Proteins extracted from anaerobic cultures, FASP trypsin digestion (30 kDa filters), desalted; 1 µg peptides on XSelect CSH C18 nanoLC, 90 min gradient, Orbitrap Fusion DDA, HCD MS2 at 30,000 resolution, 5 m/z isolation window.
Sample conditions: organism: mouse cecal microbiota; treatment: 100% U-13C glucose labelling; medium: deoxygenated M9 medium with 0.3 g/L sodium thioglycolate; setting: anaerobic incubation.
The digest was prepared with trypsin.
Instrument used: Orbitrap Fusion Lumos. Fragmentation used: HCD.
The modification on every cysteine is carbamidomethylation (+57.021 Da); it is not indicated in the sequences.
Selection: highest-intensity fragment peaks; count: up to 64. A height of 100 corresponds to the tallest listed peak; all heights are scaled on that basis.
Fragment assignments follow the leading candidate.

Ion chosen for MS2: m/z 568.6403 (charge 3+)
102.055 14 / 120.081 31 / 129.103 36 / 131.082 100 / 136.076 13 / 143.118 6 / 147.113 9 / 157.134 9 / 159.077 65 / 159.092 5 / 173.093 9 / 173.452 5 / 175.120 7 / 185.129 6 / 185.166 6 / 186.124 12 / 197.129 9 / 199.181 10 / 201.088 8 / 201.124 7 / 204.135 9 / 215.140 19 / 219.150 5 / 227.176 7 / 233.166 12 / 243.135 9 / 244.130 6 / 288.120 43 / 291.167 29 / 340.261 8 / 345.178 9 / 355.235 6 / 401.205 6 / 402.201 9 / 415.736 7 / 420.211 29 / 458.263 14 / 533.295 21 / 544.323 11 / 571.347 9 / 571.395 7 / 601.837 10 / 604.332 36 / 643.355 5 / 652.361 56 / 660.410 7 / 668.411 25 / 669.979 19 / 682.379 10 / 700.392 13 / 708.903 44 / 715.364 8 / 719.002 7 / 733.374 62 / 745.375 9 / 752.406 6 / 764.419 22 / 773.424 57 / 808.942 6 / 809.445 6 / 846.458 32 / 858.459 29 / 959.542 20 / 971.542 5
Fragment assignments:
| m/z | ion |
|---|---|
| 102.055 | immonium E |
| 129.103 | y1-H2O |
| 131.082 | a2 |
| 147.113 | y1 |
| 157.134 | int(AI-CO) |
| 159.077 | b2 |
| 173.093 | int(AE-CO) |
| 185.129 | int(AI) |
| 186.124 | y2-H2O |
| 197.129 | int(IT-H2O) |
| 199.181 | int(LI-CO) |
| 201.088 | int(AE) |
| 204.135 | y2 |
| 215.140 | int(IT) |
| 227.176 | int(LI) |
| 243.135 | int(EI) |
| 244.130 | int(DK) |
| 288.120 | b3 |
| 291.167 | y3 |
| 345.178 | int(TDK) |
| 401.205 | b4 |
| 402.201 | y4-H2O |
| 420.211 | y4 |
| 458.263 | int(ITDK) |
| 533.295 | y5 |
| 544.323 | y10++ |
| 601.837 | y11++ |
| 604.332 | y6 |
| 643.355 | y12-H2O++ |
| 652.361 | y12++ |
| 700.392 | y13-NH3++ |
| 708.903 | y13++ |
| 715.364 | y7-H2O |
| 733.374 | y7 |
| 745.375 | b7 |
| 764.419 | y14-H2O++ |
| 773.424 | y14++ |
| 808.942 | y15++ |
| 809.445 | y15++ isotope |
| 846.458 | y8 |
| 858.459 | b8 |
| 959.542 | y9 |
| 971.542 | b9 |
ID: SAEITDKLIEAIESGK [99%]
Modified residues: none
Precursor error: +0.1 ppm
Intensity explained: 82%
Bond coverage: 15 of 15
Order not shown by the fragments: none